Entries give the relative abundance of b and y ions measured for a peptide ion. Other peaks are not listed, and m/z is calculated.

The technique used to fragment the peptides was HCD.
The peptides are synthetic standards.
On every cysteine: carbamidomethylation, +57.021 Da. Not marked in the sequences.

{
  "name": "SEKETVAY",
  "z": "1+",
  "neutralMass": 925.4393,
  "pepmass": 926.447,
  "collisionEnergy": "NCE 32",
  "ions": [[217.082,110,"b(2)"],[253.118,100,"y(2)"],[345.177,380,"b(3)"],[474.219,999,"b(4)"],[575.267,669,"b(5)"],[674.336,649,"b(6)"],[710.372,140,"y(6)"],[745.373,350,"b(7)"]]
}

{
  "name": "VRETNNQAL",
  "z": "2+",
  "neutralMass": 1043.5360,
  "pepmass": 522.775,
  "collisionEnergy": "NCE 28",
  "ions": [[132.102,330,"y(1)"],[203.139,480,"y(2)"],[256.177,80,"b(2)"],[300.659,20,"b(5)²⁺"],[331.198,20,"y(3)"],[357.680,709,"b(6)²⁺"],[385.219,40,"b(3)"],[421.709,999,"b(7)²⁺"],[445.241,20,"y(4)"],[457.228,539,"b(8)²⁺"],[486.267,100,"b(4)"],[600.310,370,"b(5)"],[714.353,470,"b(6)"],[842.411,949,"b(7)"],[913.449,380,"b(8)"],[945.475,10,"y(8)"]]
}

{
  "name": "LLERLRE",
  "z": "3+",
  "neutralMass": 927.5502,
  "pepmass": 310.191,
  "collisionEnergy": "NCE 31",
  "ions": [[148.060,20,"y(1)"],[287.177,340,"y(4)²⁺"],[304.162,30,"y(2)"],[351.698,280,"y(5)²⁺"],[408.240,999,"y(6)²⁺"],[417.246,80,"y(3)"]]
}

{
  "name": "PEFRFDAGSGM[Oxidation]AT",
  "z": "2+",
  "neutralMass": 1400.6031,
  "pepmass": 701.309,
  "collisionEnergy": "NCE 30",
  "ions": [[120.066,220,"y(1)"],[191.103,260,"y(2)"],[227.103,260,"b(2)"],[338.138,90,"y(3)"],[374.171,30,"b(3)"],[395.159,40,"y(4)"],[396.687,20,"b(6)²⁺"],[432.206,40,"b(7)²⁺"],[460.717,40,"b(8)²⁺"],[504.233,120,"b(9)²⁺"],[514.727,70,"y(10)²⁺"],[530.272,150,"b(4)"],[532.743,929,"b(10)²⁺"],[539.213,50,"y(6)"],[606.261,999,"b(11)²⁺"],[641.780,280,"b(12)²⁺"],[677.341,70,"b(5)"],[792.367,420,"b(6)"],[863.405,300,"b(7)"],[920.426,240,"b(8)"],[1007.458,260,"b(9)"],[1028.447,40,"y(10)"],[1064.480,799,"b(10)"],[1175.515,120,"y(11)"],[1211.515,250,"b(11)"],[1282.552,30,"b(12)"],[1304.558,50,"y(12)"]]
}

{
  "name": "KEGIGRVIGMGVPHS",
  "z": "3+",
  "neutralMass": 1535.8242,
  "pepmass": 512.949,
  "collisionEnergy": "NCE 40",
  "ions": [[106.050,68,"y(1)"],[243.109,684,"y(2)"],[258.145,55,"b(2)"],[315.166,27,"b(3)"],[321.190,41,"b(6)²⁺"],[340.162,999,"y(3)"],[427.266,27,"b(8)²⁺"],[455.777,68,"b(9)²⁺"],[485.272,27,"b(5)"],[496.251,41,"y(5)"],[521.297,96,"b(10)²⁺"],[549.808,493,"b(11)²⁺"],[555.298,41,"y(11)²⁺"],[599.342,260,"b(12)²⁺"],[640.351,96,"y(13)²⁺"],[684.313,41,"y(7)"],[704.872,41,"y(14)²⁺"],[910.547,41,"b(9)"],[1041.587,835,"b(10)"],[1052.567,55,"y(10)"],[1098.609,260,"b(11)"]]
}

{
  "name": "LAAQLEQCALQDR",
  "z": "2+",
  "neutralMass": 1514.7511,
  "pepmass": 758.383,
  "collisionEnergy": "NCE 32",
  "ions": [[175.119,410,"y(1)"],[185.128,490,"b(2)"],[256.166,150,"b(3)"],[290.146,230,"y(2)"],[384.224,260,"b(4)"],[418.204,290,"y(3)"],[497.308,40,"b(5)"],[531.289,240,"y(4)"],[602.326,270,"y(5)"],[754.409,100,"b(7)"],[762.356,490,"y(6)"],[890.415,619,"y(7)"],[1019.457,999,"y(8)"],[1132.542,899,"y(9)"],[1226.620,160,"b(11)"],[1260.600,160,"y(10)"],[1331.637,170,"y(11)"]]
}

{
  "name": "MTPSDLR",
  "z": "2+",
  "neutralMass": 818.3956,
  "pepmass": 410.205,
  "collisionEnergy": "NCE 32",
  "ions": [[175.119,130,"y(1)"],[233.095,170,"b(2)"],[288.203,999,"y(2)"],[294.161,569,"y(5)²⁺"],[344.685,10,"y(6)²⁺"],[403.230,100,"y(3)"],[490.262,410,"y(4)"],[587.315,989,"y(5)"],[688.362,70,"y(6)"]]
}

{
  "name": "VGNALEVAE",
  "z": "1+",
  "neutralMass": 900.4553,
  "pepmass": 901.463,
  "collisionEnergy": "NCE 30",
  "ions": [[219.098,214,"y(2)"],[271.140,438,"b(3)"],[342.177,775,"b(4)"],[447.209,143,"y(4)"],[455.261,530,"b(5)"],[584.304,999,"b(6)"],[683.372,245,"b(7)"],[754.409,184,"b(8)"]]
}

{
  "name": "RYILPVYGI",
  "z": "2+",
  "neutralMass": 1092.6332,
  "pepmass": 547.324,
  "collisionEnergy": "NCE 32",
  "ions": [[132.102,170,"y(1)"],[189.123,370,"y(2)"],[273.674,20,"b(4)²⁺"],[322.200,90,"b(5)²⁺"],[352.187,160,"y(3)"],[433.256,50,"b(3)"],[546.340,490,"b(4)"],[548.308,40,"y(5)"],[643.393,40,"b(5)"],[742.461,999,"b(6)"],[905.524,370,"b(7)"],[962.546,250,"b(8)"]]
}

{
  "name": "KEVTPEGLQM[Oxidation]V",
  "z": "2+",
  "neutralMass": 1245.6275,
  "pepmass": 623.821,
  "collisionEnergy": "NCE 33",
  "ions": [[118.086,70,"y(1)"],[258.145,200,"b(2)"],[265.122,999,"y(2)"],[357.213,300,"b(3)"],[371.193,80,"b(7)²⁺"],[393.180,300,"y(3)"],[427.735,220,"b(8)²⁺"],[458.261,919,"b(4)"],[491.764,80,"b(9)²⁺"],[565.282,140,"b(10)²⁺"],[684.356,230,"b(6)"],[741.378,799,"b(7)"],[789.381,639,"y(7)"],[854.462,709,"b(8)"],[982.520,859,"b(9)"]]
}